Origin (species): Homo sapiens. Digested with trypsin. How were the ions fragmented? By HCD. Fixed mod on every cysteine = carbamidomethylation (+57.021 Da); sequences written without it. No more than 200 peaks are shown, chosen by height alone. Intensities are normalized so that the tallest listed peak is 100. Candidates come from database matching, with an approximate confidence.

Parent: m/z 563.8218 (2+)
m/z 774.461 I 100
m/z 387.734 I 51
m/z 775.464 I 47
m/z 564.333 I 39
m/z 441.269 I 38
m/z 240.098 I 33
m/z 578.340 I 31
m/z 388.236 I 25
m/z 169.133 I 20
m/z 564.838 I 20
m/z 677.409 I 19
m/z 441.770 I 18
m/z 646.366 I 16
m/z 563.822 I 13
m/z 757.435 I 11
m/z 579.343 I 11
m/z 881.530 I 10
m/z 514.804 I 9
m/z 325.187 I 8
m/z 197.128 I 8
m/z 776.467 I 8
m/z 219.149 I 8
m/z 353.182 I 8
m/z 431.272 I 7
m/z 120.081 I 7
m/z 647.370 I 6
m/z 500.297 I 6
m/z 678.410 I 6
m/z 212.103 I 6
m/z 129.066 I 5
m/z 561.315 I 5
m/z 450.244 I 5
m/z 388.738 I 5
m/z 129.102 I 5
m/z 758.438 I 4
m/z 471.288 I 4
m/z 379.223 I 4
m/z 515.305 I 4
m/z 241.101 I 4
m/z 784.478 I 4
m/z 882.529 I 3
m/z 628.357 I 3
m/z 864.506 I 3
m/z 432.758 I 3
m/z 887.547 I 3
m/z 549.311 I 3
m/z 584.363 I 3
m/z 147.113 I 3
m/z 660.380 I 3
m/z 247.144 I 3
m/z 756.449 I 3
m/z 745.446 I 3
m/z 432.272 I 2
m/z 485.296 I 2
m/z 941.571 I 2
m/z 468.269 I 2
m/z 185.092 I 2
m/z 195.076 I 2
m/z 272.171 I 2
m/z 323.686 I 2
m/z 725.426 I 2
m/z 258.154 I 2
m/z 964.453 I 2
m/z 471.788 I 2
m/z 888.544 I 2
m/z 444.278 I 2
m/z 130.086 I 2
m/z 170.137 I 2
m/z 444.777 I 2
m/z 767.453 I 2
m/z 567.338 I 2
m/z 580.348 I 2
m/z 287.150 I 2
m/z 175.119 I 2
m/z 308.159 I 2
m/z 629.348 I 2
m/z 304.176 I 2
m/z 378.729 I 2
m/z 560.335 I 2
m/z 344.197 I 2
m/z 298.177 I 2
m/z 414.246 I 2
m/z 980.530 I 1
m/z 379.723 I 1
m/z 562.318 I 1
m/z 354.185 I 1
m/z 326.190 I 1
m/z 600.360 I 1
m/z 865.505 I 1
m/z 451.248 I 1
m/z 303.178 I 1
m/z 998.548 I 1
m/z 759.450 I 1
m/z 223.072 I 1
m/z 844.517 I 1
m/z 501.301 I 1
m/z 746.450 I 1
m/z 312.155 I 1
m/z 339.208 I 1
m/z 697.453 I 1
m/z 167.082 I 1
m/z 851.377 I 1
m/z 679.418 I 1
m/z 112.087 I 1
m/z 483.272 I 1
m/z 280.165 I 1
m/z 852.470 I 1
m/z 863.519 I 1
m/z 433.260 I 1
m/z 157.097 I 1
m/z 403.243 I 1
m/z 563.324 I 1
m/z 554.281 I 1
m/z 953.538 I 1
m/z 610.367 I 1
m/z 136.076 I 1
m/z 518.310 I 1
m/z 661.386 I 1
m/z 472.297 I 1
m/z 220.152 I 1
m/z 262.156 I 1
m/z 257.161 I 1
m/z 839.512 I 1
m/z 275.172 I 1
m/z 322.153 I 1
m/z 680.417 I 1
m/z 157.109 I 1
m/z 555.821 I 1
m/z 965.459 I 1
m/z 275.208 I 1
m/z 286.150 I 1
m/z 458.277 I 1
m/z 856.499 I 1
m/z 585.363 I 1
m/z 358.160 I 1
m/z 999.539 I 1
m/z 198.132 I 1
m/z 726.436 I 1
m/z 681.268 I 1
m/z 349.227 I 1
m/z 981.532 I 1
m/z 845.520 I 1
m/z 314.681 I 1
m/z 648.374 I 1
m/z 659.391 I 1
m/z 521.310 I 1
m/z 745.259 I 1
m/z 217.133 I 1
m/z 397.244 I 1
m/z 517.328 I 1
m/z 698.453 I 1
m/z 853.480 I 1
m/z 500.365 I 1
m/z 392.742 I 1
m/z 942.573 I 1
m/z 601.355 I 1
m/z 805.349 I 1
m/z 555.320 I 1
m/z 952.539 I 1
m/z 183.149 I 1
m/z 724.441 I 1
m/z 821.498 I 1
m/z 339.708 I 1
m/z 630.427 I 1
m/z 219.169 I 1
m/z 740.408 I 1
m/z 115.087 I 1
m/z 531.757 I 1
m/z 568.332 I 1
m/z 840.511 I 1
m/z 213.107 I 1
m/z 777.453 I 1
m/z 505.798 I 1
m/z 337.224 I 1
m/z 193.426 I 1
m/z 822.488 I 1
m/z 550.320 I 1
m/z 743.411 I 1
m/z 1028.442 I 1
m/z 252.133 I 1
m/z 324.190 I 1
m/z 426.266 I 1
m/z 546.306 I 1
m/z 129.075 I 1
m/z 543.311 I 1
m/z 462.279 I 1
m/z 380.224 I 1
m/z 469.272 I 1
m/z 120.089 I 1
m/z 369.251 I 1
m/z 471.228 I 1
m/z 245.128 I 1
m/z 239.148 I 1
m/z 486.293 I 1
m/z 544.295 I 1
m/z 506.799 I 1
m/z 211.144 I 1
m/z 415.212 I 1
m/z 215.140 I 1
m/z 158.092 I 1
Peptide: [-17.0265]-QQIPVFRQK
Assignment confidence: 0.99
Modified residues: cyclisation to pyroglutamate on the N-terminus; Chemical formula: C52H83N15O13; Error: -0.4 ppm; Bond coverage: 7 of 8; From protein: Omega-amidase NIT2 (NIT2, Q9NQR4); Residues the ladder does not order: Q1-Q2
Assigned peaks: 774.461 is y6, 387.734 is y6++, 775.464 is y6 13C, 240.098 is b2, 578.340 is y4, 388.236 is y6++ 13C, 169.133 is PV-CO internal, 677.409 is y5, 563.822 is prec++, 757.435 is y6-NH3, 579.343 is y4 13C, 325.187 is a3, 197.128 is PV internal, 776.467 is y6 13C2, 219.149 is VF-CO internal, 353.182 is b3, 431.272 is y3, 120.081 is immonium F, 500.297 is PVFR internal, 678.410 is y5 13C, 212.103 is a2, 561.315 is y4-NH3, 388.738 is y6++ 13C2, 129.102 is y1-H2O, 758.438 is y6-NH3 13C, 379.223 is y6-NH3++, 241.101 is b2 13C, 628.357 is PVFRQ internal, 887.547 is y7, 147.113 is y1, 660.380 is y5-NH3, 247.144 is VF internal, 432.272 is y3 13C, 888.544 is y7 13C, 444.278 is y7++, 130.086 is y1-NH3, 170.137 is PV-CO internal 13C, 444.777 is y7++ 13C, 580.348 is y4 13C2, 304.176 is FR internal, 344.197 is PVF internal, 414.246 is y3-NH3, 980.530 is b8, 379.723 is y6-NH3++ 13C, 562.318 is y4-NH3 13C, 354.185 is b3 13C, 326.190 is a3 13C, 223.072 is b2-NH3, 501.301 is PVFR internal 13C, 339.208 is y5++, 679.418 is y5 13C2, 112.087 is immonium R-NH3, 852.470 is b7, 403.243 is VFR internal, 563.324 is y4-NH3 13C2, 661.386 is y5-NH3 13C, 220.152 is VF-CO internal 13C, 257.161 is y2-H2O, 275.172 is y2, 680.417 is y5 13C3, 198.132 is PV internal 13C, 981.532 is b8 13C, 853.480 is b7 13C, 952.539 is a8, 183.149 is IP-CO internal, 339.708 is y5++ 13C, 213.107 is a2 13C, 380.224 is y6-NH3++ 13C2, 211.144 is IP internal